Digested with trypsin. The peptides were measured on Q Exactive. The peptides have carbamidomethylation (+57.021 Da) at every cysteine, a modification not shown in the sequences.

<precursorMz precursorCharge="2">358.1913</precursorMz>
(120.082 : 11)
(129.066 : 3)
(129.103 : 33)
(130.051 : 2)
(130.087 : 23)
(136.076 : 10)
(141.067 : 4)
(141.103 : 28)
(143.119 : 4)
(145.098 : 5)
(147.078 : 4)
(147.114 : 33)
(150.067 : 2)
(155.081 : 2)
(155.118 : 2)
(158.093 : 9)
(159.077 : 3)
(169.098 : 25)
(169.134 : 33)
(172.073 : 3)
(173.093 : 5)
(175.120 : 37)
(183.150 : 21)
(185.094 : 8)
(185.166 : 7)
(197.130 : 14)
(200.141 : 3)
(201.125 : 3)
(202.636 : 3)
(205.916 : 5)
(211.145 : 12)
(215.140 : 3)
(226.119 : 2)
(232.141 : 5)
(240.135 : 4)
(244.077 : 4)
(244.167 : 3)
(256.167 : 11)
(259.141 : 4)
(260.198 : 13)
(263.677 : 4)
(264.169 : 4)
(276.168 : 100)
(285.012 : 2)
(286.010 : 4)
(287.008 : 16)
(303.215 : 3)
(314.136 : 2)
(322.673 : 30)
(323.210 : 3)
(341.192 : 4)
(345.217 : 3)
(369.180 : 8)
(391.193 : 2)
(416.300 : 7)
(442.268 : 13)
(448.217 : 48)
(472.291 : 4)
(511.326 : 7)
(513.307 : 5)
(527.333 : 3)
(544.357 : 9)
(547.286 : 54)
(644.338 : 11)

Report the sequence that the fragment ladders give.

A precursor at m/z 358.1913 with charge 2+ means a neutral mass of 714.368 Da.

The y series is read from the C-terminus and starts from water plus a proton (19.018):
y1 175.120: +156.102 = R
y2 276.168: +101.048 = T
y3 391.193: +115.025 = D
y4 448.217: +57.024 = G
y5 547.286: +99.069 = V
y6 644.338: +97.052 = P
Last y -> MH+ (whole peptide): 71.04 = A

APVGDTR matches; calculated mass 714.366 Da.

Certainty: 99%
Fragment matches: 141.103 is a2 | 158.093 is y1-17 | 169.098 is b2 | 169.134 is int(PV-28) | 175.120 is y1 | 197.130 is int(PV) | 259.141 is y2-17 | 276.168 is y2 | 322.673 is y6^2 | 369.180 is int(PVGD) | 391.193 is y3 | 448.217 is y4 | 547.286 is y5 | 644.338 is y6